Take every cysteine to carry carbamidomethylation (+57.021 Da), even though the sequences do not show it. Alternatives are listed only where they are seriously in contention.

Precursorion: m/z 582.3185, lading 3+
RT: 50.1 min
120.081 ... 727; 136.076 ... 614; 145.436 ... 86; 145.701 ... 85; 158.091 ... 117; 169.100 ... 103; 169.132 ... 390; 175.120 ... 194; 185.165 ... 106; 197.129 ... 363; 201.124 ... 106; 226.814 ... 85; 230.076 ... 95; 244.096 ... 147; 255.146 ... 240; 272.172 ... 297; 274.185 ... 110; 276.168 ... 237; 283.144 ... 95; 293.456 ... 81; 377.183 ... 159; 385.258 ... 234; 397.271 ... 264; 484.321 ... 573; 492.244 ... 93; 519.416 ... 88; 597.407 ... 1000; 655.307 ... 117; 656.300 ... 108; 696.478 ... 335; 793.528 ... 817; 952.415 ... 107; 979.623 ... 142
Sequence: GGDQFYVNAPVIVIPR (99%)
Modifications: none | Elemental formula: C81H125N21O22 | Precursor mass error: +1.6 ppm | Explained intensity: 78% | Protein match: Aspartyl protease family 1-like (OLEA9_A018714, A0A8S0UXH0) | Species: Olea europaea | Order not shown by the fragments: G1-D3, Q4-A9
Fragment matches:
- imm(F), 120.08
- imm(Y), 136.08
- y1-NH3, 158.09
- internal-PV-CO, 169.13
- y1, 175.12
- internal-PV, 197.13
- b3, 230.08
- y2-NH3, 255.15
- y2, 272.17
- internal-YVN, 377.18
- y3, 385.26
- y7++, 397.27
- y4, 484.32
- y5, 597.41
- y6, 696.48
- y7, 793.53
- b9, 952.42

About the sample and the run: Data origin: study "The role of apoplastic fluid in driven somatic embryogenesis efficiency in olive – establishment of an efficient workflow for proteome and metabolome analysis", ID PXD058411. The biological source of the sample is Olea europaea subsp. europaea. Experimental condition: strain: cultivar Galega vulgar, embryogenic line; material: conditioned culture medium (secretome). The protease used was trypsin. Instrument for these spectra: Orbitrap Exploris 240.